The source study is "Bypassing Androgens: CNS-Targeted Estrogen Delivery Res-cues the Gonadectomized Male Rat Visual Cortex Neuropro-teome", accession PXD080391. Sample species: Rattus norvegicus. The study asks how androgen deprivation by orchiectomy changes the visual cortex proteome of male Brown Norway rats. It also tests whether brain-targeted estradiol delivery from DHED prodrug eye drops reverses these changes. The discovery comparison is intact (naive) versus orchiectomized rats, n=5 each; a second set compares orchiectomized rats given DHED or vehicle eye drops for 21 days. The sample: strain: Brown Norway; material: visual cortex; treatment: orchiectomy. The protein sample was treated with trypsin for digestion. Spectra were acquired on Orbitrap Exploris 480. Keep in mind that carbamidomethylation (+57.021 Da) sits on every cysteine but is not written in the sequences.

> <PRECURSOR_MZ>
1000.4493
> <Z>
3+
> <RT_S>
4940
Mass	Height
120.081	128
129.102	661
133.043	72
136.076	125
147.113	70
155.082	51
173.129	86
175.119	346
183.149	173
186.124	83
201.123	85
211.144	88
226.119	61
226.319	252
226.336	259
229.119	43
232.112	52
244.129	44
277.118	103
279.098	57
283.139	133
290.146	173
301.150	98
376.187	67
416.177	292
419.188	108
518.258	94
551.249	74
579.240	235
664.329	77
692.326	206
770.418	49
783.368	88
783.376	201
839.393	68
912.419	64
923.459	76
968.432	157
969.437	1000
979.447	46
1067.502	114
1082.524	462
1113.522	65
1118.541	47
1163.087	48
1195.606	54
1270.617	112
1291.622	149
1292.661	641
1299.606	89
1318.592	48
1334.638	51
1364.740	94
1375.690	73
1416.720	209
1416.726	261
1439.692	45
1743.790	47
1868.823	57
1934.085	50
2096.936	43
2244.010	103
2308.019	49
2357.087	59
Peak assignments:
- immonium F, 120.081
- immonium C(cam), 133.043
- immonium Y, 136.076
- y1+, 175.119
- int(PL-CO), 183.149
- int(GK), 186.124
- int(EV-CO), 201.123
- int(PL), 211.144
- int(EV), 229.119
- int(KD), 244.129
- int(FE), 277.118
- int(DY), 279.098
- b3-H2O+, 283.139
- y2+, 290.146
- b3+, 301.150
- int(FEV), 376.187
- b4+, 416.177
- y3+, 419.188
- y4+, 518.258
- a5+, 551.249
- b5+, 579.240
- a6+, 664.329
- b6+, 692.326
- y6+, 783.376
- b7+, 839.393
- y7+, 912.419
- b8+, 968.432
- y8+, 969.437
- b9+, 1067.502
- y9+, 1082.524
- y10+, 1195.606
- y11+, 1292.661
- y12-CH4SO+, 1375.690
- y12+, 1439.692
- y16-CH4SO+, 1868.823
- y18-CH4SO+, 2096.936
- y19-CH4SO+, 2244.010
- y19+, 2308.019
- y20-CH4SO+, 2357.087
Rank 1: DGKDYIFEVMDCSM[Oxidation]PLIGEHQVEDR, 80% or DGKDYIFEVM[Oxidation]DCSMPLIGEHQVEDR, 15%
Protein: Synapsin-2 (Syn2, Q63537)
Residues: 380-404